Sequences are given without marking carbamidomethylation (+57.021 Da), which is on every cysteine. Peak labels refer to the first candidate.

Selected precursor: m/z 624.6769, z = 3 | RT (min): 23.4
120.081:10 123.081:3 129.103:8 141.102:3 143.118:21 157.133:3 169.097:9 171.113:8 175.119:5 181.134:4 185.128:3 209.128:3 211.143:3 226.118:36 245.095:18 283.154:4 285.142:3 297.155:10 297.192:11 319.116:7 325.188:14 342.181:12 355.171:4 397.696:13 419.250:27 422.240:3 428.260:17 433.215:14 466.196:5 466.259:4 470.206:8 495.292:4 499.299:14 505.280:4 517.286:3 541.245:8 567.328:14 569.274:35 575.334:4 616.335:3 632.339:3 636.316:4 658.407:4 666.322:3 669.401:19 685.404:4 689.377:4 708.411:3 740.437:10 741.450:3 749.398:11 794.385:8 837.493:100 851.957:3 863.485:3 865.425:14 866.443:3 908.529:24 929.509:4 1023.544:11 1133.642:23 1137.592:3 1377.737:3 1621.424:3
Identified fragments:
y1: 175.119
y4: 428.260
y5: 499.299
y7: 669.401
y8: 740.437
y9: 837.493
y9²⁺: 419.250
y10: 908.529
y12: 1133.642
y12²⁺: 567.328
y14: 1377.737
b2: 171.113
b6: 495.292
a2: 143.118
int(PA-CO): 141.102
int(LA-CO): 157.133
int(PA): 169.097
int(LA): 185.128
int(IP): 211.143
int(PQ): 226.118
int(PM[Oxidation]): 245.095
int(PQA): 297.155
int(PAGV): 325.188
int(PAGVP): 422.240
int(PM[Oxidation]PQ): 470.206
int(PM[Oxidation]PQA): 541.245
int(PAGVPM[Oxidation]): 569.274
Best match: GIPAGVPM[Oxidation]PQAPAGLAGPVR
Posterior probability: 99%
Could also be: none
Mods: oxidation on M8; Monoisotopic mass: 1871.0087 Da; Precursor error: +0.1 ppm; Intensity explained: 68%; Source protein: Small nuclear ribonucleoprotein-associated proteins B and B' (SNRPB, P14678); Location: 113-132; Protein's organism: Homo sapiens; Measured neutral mass: 1871.009 Da; Order not shown by the fragments: G1-I2, P3-V6, P7-M8, P9-Q10, G14-L15, G17-V19

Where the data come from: Species sampled: Homo sapiens. The sample: run type: fraction series; strain: HEK293; material: cells; fraction: 21. Digested with trypsin. The fragments were produced by HCD.